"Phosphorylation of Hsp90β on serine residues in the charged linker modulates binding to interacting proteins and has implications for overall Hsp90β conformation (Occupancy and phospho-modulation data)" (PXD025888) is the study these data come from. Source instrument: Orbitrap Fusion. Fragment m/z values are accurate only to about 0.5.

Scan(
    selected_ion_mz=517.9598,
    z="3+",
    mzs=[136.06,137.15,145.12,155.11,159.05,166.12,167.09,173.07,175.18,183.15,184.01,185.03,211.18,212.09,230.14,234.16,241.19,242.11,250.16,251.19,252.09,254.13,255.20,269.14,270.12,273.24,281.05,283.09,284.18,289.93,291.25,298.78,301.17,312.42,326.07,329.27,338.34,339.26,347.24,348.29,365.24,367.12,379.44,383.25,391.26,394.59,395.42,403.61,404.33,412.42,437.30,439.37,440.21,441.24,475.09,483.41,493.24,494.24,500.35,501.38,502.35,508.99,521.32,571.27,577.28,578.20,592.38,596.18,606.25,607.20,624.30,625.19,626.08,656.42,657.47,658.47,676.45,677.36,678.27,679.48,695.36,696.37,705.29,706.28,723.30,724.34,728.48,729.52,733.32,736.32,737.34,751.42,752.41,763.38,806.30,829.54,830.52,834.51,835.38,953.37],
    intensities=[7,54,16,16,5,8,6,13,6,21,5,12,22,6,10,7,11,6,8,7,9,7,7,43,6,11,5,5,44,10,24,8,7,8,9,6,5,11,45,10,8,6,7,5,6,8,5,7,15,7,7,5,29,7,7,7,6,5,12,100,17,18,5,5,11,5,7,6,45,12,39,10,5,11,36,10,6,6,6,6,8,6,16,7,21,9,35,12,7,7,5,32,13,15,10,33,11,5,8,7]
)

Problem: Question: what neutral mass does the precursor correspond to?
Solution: 1550.858 Da [(m/z − 1.00728) × 3].

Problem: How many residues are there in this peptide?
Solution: Residues: 16.

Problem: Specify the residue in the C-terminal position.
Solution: Lysine, written K.

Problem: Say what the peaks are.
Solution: 501.38 -> y4; 137.15 -> y1-H2O; 606.25 -> b7-H2O; 269.14 -> b2; 624.30 -> b7; 657.47 -> y6; 728.48 -> y7; 829.54 -> y8; 440.21 -> b5; 291.25 -> y2; 723.30 -> b8; 502.35 -> y4 iso1; 155.11 -> y1; 705.29 -> b8-H2O; 404.33 -> y3; 607.20 -> b7-H2O iso1; 729.52 -> y7 iso1; 273.24 -> y2-H2O; 830.52 -> y8 iso1; 241.19 -> a2; 658.47 -> y6 iso1; 625.19 -> b7 iso1; 326.07 -> b3; 724.34 -> b8 iso1; 706.28 -> b8-H2O iso1; 483.41 -> y4-H2O; 441.24 -> b5 iso1; 383.25 -> b4

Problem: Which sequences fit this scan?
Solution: MHGGGPSVTAGVPLK[Label:13C(6)15N(2)]K[Label:13C(6)15N(2)], confident

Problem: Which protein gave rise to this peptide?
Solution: Monofunctional C1-tetrahydrofolate synthase, mitochondrial (MTHFD1L, Q6UB35), residues 749 to 764.

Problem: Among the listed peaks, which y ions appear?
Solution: y1, y2, y3, y4, y6, y7 and y8.

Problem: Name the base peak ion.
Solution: The ion at m/z 501.38 is y4, corresponding to the last 4 residues (PLKK), charge 1+.